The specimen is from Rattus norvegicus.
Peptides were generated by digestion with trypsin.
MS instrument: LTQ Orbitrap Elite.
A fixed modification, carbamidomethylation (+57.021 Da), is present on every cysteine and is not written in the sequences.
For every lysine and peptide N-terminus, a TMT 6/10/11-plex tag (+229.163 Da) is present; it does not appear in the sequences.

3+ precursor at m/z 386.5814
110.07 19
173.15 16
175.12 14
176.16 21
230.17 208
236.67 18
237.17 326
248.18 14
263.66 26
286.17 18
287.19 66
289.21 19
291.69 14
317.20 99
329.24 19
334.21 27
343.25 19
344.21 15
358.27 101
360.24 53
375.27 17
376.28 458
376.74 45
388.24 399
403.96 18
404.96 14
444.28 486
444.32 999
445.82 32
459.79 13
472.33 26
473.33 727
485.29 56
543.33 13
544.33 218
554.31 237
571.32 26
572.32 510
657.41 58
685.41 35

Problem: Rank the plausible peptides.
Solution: {"SAPSIPK": "secure"}

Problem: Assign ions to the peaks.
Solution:
  473.33 y_2
  572.32 b_4
  376.28 y_1
  388.24 b_2
  237.17 y_2 2+
  554.31 b_4-H2O
  544.33 a_4
  230.17 cleaved tag
  358.27 y_1-H2O
  317.20 b_1
  657.41 a_5
  485.29 b_3
  360.24 a_2
  685.41 b_5
  289.21 a_1

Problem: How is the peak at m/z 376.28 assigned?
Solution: You are looking at y_1 at m/z 376.28, which corresponds to the last residue (K), charge 1+.

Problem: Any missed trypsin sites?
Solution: Missed sites: 0.